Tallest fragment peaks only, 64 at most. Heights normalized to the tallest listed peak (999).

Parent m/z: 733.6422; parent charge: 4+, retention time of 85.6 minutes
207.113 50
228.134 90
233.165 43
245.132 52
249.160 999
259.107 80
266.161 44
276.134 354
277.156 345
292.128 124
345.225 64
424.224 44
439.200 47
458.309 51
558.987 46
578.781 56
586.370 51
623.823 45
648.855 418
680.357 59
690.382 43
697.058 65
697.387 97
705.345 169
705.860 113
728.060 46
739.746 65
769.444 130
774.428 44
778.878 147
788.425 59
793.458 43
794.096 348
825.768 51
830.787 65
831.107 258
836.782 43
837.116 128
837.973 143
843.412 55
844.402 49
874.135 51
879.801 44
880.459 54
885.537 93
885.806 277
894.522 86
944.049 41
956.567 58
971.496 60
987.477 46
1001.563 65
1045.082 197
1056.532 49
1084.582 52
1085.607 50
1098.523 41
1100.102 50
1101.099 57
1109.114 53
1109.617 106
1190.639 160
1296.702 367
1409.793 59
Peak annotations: a2 = 249.160 | y11++ = 648.855 | y11 = 1296.702 | internal-FQ = 276.134 | y20+++ = 794.096 | b2 = 277.156 | y22+++ = 885.806 | y18++ = 1045.082 | y20++ = 1190.639 | y14++ = 837.973 | y13++ = 769.444 | internal-QY = 292.128 | y19++ iso1 = 1109.617 | y18+++ iso1 = 697.387 | y7 = 885.537 | y15++ = 894.522 | y17++ = 1001.563 | y19+++ = 739.746 | y18+++ = 697.058 | y3 = 345.225 | y12 = 1409.793 | y8 = 956.567 | b6 = 843.412 | y19++ = 1109.114 | y5 = 586.370 | y4 = 458.309 | y9 = 1085.607 | y19-H2O++ = 1100.102 | internal-FQY = 439.200 | y14+++ = 558.987 | b3 = 424.224 | internal-HK = 266.161 | y21+++ = 836.782 | y16++ = 944.049
Sequence: YIFQYQSDVIHKIPNEANK(+57.02)QIGLR (confidence 75%)

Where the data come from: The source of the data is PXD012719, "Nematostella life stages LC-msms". In terms of species, the sample is from Nematostella vectensis. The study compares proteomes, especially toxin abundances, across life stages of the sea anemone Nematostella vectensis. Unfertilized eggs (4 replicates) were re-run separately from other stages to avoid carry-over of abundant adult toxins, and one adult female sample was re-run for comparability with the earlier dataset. Proteins were digested with trypsin. MS2 spectra: HCD, acquired on Q Exactive.